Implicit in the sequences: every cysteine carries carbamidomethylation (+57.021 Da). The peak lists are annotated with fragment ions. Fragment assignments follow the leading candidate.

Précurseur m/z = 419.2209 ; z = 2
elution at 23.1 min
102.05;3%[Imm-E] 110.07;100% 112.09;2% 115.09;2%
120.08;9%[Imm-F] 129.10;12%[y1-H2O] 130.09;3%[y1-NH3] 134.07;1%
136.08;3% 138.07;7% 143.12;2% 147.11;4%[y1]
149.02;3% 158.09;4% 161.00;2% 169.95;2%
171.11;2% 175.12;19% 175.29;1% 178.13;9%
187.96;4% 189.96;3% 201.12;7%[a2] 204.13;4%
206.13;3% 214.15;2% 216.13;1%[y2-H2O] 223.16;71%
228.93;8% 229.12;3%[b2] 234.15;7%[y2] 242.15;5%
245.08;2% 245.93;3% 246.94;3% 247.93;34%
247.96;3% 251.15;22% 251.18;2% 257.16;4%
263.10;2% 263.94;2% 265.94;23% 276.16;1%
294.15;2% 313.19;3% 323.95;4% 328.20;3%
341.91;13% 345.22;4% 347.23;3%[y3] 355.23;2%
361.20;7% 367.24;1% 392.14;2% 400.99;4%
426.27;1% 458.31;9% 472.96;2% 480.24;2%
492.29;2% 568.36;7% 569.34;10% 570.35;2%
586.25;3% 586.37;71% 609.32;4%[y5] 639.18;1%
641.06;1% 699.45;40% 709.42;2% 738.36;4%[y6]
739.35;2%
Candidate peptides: {"VEDFISK": "80%", "LDEVFSK": "10%"}
The fragments do not clearly separate these candidates.
Precursor neutral mass: 836.427 Da

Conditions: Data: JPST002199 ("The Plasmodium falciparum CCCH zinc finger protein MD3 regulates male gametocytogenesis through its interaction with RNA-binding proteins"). Conditions of this sample: organism: Plasmodium falciparum. The proteins underwent trypsin digestion. Acquired with HCD fragmentation.